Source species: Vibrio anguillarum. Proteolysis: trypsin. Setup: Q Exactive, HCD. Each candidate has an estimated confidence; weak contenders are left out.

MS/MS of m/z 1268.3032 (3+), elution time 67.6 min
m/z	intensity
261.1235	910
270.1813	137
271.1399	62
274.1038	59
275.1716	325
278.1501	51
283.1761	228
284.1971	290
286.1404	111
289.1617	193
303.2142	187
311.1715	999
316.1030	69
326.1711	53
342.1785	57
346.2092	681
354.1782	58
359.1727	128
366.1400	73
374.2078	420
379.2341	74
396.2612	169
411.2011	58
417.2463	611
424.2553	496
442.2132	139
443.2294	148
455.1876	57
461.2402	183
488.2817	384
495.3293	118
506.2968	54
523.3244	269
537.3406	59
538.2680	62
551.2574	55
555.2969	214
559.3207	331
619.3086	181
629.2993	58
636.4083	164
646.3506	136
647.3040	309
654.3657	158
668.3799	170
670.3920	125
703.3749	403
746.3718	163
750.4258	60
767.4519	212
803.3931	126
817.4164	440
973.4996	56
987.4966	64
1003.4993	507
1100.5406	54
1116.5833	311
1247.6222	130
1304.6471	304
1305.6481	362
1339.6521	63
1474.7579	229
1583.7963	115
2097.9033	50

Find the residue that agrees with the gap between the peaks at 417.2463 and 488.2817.
The step is 71.0354; alanine (A) has residue mass 71.0371 and matches it.

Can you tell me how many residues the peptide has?
It contains 37 residues.

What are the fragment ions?
275.1716 is y2 | 346.2092 is y3 | 417.2463 is y4 | 488.2817 is y5 | 559.3207 is y6 | 646.3506 is y7 | 703.3749 is y8 | 817.4164 is y9 | 1003.4993 is y10 | 1116.5833 is y11 | 1247.6222 is y12 | 1304.6471 is y13 | 1474.7579 is y15 | 555.2969 is b5 | 668.3799 is b6 | 767.4519 is b7 | 1583.7963 is b15 | 538.2680 is b5-NH3 | 750.4258 is b7-NH3 | 261.1235 is internal PY | 270.1813 is internal VGL | 271.1399 is internal AAQ | 274.1038 is internal SGE | 286.1404 is internal GEV | 311.1715 is internal PNV | 342.1785 is internal AAAQ | 354.1782 is internal NPAA | 359.1727 is internal GLGM | 374.2078 is internal PYL | 424.2553 is internal PNVL | 442.2132 is internal MPNV | 461.2402 is internal PYLS | 523.3244 is internal PNVLV | 647.3040 is internal PYLSGE | 670.3920 is internal PNVLVF | 1305.6481 is y13+i

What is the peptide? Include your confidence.
LMPNVLVFNSDNPAAPYLSGEVGLGMLWNGSAAAAQK [0.99]